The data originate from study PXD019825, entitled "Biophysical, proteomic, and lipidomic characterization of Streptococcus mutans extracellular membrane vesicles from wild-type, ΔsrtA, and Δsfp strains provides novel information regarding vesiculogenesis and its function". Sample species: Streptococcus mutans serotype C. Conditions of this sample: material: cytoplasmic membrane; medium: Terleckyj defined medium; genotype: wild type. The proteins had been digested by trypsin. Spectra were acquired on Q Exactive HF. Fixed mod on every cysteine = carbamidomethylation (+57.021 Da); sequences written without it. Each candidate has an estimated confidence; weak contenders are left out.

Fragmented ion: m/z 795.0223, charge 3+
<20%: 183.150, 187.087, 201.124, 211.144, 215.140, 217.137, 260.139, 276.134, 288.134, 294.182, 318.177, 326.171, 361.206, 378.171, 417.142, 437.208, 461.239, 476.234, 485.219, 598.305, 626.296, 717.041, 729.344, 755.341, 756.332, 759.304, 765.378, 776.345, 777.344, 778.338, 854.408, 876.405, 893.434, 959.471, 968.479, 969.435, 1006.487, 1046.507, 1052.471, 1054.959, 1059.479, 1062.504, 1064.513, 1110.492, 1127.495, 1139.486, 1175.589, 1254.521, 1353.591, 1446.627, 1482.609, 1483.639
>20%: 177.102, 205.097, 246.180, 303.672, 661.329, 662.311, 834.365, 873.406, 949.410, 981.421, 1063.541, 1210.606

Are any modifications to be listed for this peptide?
No modification to report.

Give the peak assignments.
246.180  y2+
361.206  y3+
476.234  y4+
662.311  y5+
777.344  y6+
834.365  y7+
981.421  y8+
1052.471  y9+
1139.486  y10+
1254.521  y11+
1353.591  y12+
1482.609  y13+
949.410  y16++
205.097  b2+
276.134  b3+
187.087  b2-H2O+
177.102  a2+
183.150  internal-PI-CO
211.144  internal-PI
326.171  internal-PID
417.142  internal-DWD

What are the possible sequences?
GFAPIDYHEVDSAFGDWDDVK, near certain

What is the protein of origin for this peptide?
Sucrose phosphorylase (gtfA, P10249), residues 51 to 71.

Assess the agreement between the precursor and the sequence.
Calc. m/z 795.0220, error +0.4 ppm.